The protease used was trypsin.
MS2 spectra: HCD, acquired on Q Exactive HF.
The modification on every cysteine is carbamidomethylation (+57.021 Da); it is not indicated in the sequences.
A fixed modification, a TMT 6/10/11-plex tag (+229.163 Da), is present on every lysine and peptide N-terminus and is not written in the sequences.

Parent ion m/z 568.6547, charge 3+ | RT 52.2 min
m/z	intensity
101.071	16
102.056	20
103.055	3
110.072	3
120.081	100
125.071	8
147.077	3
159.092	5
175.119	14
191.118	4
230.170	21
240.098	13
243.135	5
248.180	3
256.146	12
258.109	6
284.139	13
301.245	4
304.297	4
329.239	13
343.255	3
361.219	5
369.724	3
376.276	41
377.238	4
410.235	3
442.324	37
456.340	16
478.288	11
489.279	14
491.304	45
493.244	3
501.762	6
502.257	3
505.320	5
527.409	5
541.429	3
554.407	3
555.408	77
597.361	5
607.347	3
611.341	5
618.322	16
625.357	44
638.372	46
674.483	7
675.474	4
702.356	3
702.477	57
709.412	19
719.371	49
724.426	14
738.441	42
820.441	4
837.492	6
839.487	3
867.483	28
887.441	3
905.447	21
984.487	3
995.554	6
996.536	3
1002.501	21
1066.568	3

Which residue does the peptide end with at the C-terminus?
Lysine, i.e. K.

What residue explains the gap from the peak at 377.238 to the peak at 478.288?
Observed difference: 101.050. Matching residue: threonine (T). Residue mass: 101.048.

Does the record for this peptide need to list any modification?
Negative.

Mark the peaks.
y_1 +K at 376.276, y_2 +D at 491.304, y_3 +F at 638.372, y_4 +A at 709.412, b_1 +F at 377.238, b_2 +T at 478.288, b_3 +F at 625.357, b_4 +L at 738.441, b_5 +E at 867.483, b_7 +QA at 1066.568, y_5-17 at 820.441, y_5-18^2 at 410.235, b_3-18 at 607.347, a_3 at 597.361, a_5 at 839.487, int(EQ-18) at 240.098, int(LE) at 243.135, int(EQ) at 258.109, immonium Q at 101.071, immonium E at 102.056, immonium F at 120.081, intact tag at 230.170

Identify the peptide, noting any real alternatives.
FTFLEQAFDK
Confidence: 0.99
Next best: none close

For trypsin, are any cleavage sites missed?
It has none.

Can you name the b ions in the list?
b1, b2, b3, b4, b5 and b7.

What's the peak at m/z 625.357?
Peak m/z 625.357 -> b_3: the first 3 residues (FTF), charge 1+.

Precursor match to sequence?
With a calculated m/z of 568.6518, the error comes to +5.1 ppm.